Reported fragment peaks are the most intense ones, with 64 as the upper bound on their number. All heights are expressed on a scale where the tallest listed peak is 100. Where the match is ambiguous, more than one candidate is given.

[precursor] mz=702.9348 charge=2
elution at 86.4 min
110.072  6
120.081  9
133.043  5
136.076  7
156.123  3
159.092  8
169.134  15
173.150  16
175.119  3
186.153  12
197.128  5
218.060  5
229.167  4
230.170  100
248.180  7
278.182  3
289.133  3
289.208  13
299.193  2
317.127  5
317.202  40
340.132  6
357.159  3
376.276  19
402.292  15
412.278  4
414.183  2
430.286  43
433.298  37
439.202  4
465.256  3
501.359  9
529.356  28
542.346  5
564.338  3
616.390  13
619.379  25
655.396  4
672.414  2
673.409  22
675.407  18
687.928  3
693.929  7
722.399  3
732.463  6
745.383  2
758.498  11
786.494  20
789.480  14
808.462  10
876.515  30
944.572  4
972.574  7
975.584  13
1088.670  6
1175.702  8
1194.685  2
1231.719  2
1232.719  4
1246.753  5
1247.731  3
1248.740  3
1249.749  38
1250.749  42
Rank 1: [+229.1629]-SLVSGLWGK[+229.1629] 99%
Modified residues: a TMT 6/10/11-plex tag on the N-terminus and a TMT 6/10/11-plex tag on K9 | Calculated mass: 1403.8542 Da | Intensity explained: 64% | Cleavages seen: 8 of 8 | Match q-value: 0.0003 | Neutral mass: 1403.855 Da | Residues the ladder does not order: none
What each peak is:
| m/z | ion |
|---|---|
| 159.092 | imm. W |
| 230.170 | intact tag |
| 289.208 | a1 |
| 317.202 | b1 |
| 376.276 | y1 |
| 402.292 | a2 |
| 412.278 | b2-H2O |
| 430.286 | b2 |
| 433.298 | y2 |
| 501.359 | a3 |
| 529.356 | b3 |
| 616.390 | b4 |
| 619.379 | y3 |
| 655.396 | b5-H2O |
| 673.409 | b5 |
| 693.929 | prec-H2O++ |
| 732.463 | y4 |
| 758.498 | a6 |
| 786.494 | b6 |
| 789.480 | y5 |
| 876.515 | y6 |
| 944.572 | a7 |
| 972.574 | b7 |
| 975.584 | y7 |
| 1088.670 | y8 |

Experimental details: The biological source of the sample is Canis lupus familiaris. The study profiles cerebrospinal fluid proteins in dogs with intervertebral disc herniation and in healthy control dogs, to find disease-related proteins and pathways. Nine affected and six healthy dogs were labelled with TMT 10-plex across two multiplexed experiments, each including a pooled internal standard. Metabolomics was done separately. Recorded for this sample: material: cerebrospinal fluid; multiplexed groups: intervertebral disc herniation and healthy control, with pooled internal standard. Digestion protease: trypsin. Which instrument? Q Exactive Plus.